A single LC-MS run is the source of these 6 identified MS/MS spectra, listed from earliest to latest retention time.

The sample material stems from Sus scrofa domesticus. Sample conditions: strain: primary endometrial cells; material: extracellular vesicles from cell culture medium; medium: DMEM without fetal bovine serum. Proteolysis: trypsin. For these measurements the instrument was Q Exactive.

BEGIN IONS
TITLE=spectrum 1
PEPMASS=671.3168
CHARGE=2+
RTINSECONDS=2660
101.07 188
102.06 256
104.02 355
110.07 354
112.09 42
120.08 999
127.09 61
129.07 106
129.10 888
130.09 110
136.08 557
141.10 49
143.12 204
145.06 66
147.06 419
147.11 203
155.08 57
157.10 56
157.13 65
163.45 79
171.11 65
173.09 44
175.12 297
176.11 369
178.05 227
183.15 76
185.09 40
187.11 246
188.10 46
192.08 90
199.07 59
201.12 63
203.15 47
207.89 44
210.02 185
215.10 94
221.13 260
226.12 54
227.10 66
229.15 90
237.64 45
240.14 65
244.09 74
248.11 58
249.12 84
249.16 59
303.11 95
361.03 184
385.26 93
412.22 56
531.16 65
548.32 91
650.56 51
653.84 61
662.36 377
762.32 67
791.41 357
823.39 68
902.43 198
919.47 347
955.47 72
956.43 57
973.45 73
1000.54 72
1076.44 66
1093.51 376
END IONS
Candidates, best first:
1) FTC[+71.0371]QENYRPI [very likely]
Fragment ions:
mz,ion
120.08,imm(F)
136.08,imm(Y)
662.36,y5
1093.51,y8
791.41,y6
919.47,y7
221.13,a2
102.06,imm(E)
902.43,y7-NH3
101.07,imm(Q)
385.26,y3
548.32,y4
229.15,y2
249.12,b2
112.09,imm(R-NH3)

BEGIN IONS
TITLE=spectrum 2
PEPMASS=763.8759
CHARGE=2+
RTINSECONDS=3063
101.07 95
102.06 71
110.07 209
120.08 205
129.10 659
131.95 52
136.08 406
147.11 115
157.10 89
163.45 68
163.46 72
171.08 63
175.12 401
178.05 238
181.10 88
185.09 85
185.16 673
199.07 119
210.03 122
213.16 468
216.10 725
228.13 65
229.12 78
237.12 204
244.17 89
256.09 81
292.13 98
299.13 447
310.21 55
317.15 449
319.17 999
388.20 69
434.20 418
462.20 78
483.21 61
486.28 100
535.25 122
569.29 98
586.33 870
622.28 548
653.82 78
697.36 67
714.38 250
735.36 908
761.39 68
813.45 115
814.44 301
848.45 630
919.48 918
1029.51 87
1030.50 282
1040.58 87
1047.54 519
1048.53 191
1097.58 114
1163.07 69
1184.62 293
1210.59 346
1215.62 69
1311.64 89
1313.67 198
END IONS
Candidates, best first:
1) TNTYQAILSTDGSR [near certain]
Fragment ions:
mz,ion
319.17,y3
919.48,y9
735.36,y7
216.10,b2
848.45,y8
622.28,y6
1047.54,y10
317.15,b3
299.13,b3-H2O
434.20,y4
136.08,imm(Y)
175.12,y1
1030.50,y10-NH3
535.25,y5
199.07,b2-NH3
292.13,int(YQ)
101.07,imm(Q)
1311.64,y12
462.20,b4-H2O

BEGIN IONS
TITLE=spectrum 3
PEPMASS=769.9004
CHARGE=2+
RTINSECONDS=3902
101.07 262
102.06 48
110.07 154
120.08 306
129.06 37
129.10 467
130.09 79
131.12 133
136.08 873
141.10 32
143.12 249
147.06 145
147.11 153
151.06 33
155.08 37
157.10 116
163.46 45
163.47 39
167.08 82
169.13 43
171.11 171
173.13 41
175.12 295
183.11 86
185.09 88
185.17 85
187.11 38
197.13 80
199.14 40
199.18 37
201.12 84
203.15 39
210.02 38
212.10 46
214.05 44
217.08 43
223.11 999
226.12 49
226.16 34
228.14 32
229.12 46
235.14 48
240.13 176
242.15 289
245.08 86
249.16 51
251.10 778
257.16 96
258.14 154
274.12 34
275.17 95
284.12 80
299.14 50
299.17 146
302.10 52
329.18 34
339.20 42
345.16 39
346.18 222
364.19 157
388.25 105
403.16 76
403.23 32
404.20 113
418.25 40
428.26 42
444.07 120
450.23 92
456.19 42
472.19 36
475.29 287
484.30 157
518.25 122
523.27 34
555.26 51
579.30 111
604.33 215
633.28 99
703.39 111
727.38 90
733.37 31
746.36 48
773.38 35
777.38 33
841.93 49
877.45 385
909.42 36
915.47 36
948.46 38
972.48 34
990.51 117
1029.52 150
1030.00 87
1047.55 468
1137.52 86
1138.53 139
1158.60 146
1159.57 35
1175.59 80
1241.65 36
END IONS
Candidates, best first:
1) SYLQGLC[+71.0371]VESLQK [very likely]
Fragment ions:
mz,ion
223.11,a2
136.08,imm(Y)
251.10,b2
1047.55,y9
129.10,y1-H2O
877.45,y7
242.15,int(LQ)
475.29,y4
101.07,imm(Q)
143.12,int(GL-CO)
346.18,b3-H2O
604.33,y5
171.11,int(GL)
364.19,b3
258.14,y2-NH3
147.11,y1
299.17,int(LQG)
1158.60,y10-NH3
990.51,y8
579.30,y10-H2O²⁺
703.39,y6
388.25,y3
257.16,y2-H2O
275.17,y2
183.11,int(SL-H2O)
201.12,int(SL)
1175.59,y10
130.09,y1-NH3
403.16,int(C[+71.0371]VE)
102.06,imm(E)
229.12,int(VE)
217.08,int(ES)
173.13,int(SL-CO)
345.16,int(GLC[+71.0371])
274.12,int(C[+71.0371]V)
329.18,int(SLQ)

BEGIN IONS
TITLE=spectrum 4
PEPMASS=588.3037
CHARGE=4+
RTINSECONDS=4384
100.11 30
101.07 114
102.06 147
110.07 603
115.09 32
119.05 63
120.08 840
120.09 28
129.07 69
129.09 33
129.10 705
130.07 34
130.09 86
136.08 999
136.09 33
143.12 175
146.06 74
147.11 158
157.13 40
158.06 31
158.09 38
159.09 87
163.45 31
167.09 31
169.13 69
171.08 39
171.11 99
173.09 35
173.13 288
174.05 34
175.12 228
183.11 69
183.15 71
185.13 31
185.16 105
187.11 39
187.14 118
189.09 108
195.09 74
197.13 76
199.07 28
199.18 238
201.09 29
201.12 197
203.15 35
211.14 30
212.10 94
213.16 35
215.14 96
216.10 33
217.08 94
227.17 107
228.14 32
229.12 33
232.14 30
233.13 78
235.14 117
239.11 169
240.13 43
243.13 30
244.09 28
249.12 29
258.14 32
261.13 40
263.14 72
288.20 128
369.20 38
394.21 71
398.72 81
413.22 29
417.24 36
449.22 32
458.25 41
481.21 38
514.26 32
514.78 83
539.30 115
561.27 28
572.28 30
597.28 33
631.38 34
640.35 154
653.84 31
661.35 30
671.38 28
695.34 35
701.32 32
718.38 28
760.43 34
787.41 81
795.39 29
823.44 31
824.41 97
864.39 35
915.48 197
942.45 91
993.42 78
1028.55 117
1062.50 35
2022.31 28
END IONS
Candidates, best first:
1) M[+15.9949]LAKEENEVYVLGAFTGLHGR [near certain]
Fragment ions:
mz,ion
136.08,imm(Y)
120.08,imm(F)
110.07,imm(H)
175.12,y1
915.48,y9
640.35,y6
102.06,imm(E)
1028.55,y10
539.30,y5
514.78,y10²⁺
787.41,y7
233.13,a2
197.13,b2-CH4SO
263.14,y7³⁺
394.21,y7²⁺
458.25,y9²⁺
261.13,b2
369.20,y3
481.21,b8²⁺
158.09,y1-NH3
701.32,b6-NH3
232.14,y2
572.28,b5-NH3

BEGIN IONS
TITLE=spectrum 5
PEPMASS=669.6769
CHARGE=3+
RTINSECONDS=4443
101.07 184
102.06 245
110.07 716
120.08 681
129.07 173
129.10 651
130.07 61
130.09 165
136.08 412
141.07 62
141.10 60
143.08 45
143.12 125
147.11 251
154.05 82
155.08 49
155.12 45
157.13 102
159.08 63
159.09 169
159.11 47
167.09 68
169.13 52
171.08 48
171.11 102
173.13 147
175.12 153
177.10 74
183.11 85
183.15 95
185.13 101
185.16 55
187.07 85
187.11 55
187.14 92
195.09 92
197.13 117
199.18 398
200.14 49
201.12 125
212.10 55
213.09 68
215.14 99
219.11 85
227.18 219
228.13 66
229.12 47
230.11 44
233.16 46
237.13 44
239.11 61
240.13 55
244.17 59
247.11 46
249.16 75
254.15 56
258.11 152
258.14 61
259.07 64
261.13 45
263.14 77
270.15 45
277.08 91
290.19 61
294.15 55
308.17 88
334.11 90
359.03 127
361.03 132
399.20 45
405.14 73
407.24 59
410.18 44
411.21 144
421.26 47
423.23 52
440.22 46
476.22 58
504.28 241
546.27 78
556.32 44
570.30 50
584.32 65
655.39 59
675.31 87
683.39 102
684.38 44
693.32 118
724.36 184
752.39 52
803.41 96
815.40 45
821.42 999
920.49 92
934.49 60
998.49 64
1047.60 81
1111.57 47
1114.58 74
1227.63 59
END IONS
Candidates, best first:
1) AGEM[+15.9949]VYIIGHVPPGFFEK [very likely]
Fragment ions:
mz,ion
821.42,y7
110.07,imm(H)
120.08,imm(F)
129.10,y1-H2O
136.08,imm(Y)
147.11,y1
102.06,imm(E)
101.07,a2
724.36,y6
129.07,b2
130.09,y1-NH3
258.11,b3
411.21,y7²⁺
803.41,y7-H2O
920.49,y8
334.11,int(GEM[+15.9949])
308.17,int(IGH)
675.31,int(PPGFFE)
546.27,int(PPGFF)
1114.58,y10
405.14,b4
258.14,y2-H2O
1227.63,y11
294.15,int(GHV)
423.23,y3
752.39,y13²⁺
570.30,y4
421.26,int(IIGH)
440.22,b5-CH4SO
399.20,int(PPGF)
410.18,int(M[+15.9949]VY)
230.11,a3

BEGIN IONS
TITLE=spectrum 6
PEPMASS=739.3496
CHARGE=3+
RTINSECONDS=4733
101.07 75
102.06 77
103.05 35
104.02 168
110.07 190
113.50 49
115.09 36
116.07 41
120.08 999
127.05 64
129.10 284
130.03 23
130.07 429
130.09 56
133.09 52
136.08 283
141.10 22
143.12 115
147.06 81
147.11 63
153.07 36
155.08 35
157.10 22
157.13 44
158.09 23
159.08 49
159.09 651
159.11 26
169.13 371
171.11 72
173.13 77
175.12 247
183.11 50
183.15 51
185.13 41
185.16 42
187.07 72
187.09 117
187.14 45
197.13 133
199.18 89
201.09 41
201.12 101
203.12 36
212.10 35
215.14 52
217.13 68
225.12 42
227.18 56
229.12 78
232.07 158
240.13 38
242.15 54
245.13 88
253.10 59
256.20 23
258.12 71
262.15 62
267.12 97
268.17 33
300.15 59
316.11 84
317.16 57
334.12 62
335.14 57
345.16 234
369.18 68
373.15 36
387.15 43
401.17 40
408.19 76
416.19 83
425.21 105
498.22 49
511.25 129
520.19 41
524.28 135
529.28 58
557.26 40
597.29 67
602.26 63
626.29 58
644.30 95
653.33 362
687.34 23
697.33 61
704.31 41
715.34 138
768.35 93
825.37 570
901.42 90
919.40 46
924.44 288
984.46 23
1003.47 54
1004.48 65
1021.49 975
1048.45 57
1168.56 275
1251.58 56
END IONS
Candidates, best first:
1) C[+71.0371]GIALDAWM[+15.9949]FPVGDEVYSR [very likely]
Fragment ions:
mz,ion
120.08,imm(F)
1021.49,y9
159.09,imm(W)
825.37,y7
169.13,int(PV-CO)
653.33,y5
924.44,y8
129.10,int(VG-CO)
136.08,imm(Y)
1168.56,y10
175.12,y1
345.16,b3
232.07,b2
715.34,b7
524.28,y4
197.13,int(PV)
511.25,y9²⁺
143.12,int(GI-CO)
425.21,y3
201.12,int(LD-CO)
644.30,b6
768.35,y6
901.42,b8
245.13,y2-NH3
416.19,b4
147.06,a1
229.12,int(LD)
102.06,imm(E)
408.19,y3-NH3
171.11,int(GI)
187.07,int(DA)
258.12,int(AW)
369.18,int(PVGD)
597.29,int(PVGDEV)
1004.48,y9-H2O iso1
334.12,int(WM[+15.9949])
262.15,y2
697.33,b7-H2O
300.15,int(ALD)
529.28,b5
626.29,b6-H2O
1048.45,b9
317.16,a3
242.15,int(GIA)
1003.47,y9-H2O
159.08,int(DA-CO)
498.22,int(PVGDE)
157.13,int(IA-CO)
185.13,int(IA)
520.19,int(DAWM[+15.9949])
401.17,int(VGDE)
984.46,y17-NH3²⁺
158.09,y1-NH3
687.34,a7
157.10,int(VG)